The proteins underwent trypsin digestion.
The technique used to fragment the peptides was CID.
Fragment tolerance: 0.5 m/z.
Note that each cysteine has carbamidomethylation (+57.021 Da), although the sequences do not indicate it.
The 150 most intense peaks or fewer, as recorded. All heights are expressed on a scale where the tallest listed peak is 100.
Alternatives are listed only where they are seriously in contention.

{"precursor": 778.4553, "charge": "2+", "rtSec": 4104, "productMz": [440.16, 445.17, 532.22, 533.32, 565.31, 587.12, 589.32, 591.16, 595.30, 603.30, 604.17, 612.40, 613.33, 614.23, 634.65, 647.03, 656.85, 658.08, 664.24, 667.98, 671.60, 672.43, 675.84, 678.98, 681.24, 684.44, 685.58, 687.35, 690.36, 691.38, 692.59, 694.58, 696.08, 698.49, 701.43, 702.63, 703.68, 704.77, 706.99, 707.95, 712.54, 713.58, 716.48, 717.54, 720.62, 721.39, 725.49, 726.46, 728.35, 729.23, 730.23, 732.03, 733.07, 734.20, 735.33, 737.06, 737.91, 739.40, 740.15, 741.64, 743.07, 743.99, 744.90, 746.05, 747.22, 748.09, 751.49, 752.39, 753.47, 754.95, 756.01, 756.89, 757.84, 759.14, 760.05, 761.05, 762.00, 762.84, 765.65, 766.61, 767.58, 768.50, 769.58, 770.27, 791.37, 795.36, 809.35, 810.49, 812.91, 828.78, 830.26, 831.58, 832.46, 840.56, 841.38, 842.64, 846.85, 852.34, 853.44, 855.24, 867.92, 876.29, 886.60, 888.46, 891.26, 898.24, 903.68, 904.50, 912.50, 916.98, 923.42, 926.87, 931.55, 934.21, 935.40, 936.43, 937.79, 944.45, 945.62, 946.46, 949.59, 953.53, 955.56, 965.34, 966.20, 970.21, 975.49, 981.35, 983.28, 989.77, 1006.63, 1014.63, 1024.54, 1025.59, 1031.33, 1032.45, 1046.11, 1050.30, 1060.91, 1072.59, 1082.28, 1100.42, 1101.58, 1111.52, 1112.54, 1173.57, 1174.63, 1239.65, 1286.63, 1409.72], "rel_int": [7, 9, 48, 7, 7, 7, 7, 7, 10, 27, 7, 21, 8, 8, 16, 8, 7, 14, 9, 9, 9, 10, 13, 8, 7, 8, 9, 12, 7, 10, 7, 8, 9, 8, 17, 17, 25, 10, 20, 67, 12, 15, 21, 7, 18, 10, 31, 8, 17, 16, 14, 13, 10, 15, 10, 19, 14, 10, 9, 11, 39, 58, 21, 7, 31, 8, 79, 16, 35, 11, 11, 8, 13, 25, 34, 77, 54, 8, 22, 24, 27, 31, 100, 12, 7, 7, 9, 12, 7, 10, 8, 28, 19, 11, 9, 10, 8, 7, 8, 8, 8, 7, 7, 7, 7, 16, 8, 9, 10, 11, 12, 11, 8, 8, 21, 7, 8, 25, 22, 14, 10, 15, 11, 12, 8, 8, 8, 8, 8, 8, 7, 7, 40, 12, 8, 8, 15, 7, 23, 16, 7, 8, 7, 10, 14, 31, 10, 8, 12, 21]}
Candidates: {"GLVITQLDLASQGLK": "high"}
Mass error: -1.3 ppm; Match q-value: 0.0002; Order taken from the database: G1-V3, G13-L14
Assigned peaks: 769.58 = p-18^2, 532.22 = y5, 1024.54 = b10, 725.49 = b7, 1173.57 = y11, 603.30 = y6, 944.45 = y9, 1409.72 = b14, 716.48 = y7, 612.40 = b6, 1072.59 = y10, 953.53 = b9, 1025.59 = b10 isotope, 1286.63 = y12, 595.30 = b6-17, 1111.52 = b11, 1174.63 = y11 isotope, 445.17 = y4, 1239.65 = b12, 613.33 = b6 isotope, 726.46 = b7 isotope, 1006.63 = b10-18, 604.17 = y6 isotope, 717.54 = y7 isotope, 533.32 = y5 isotope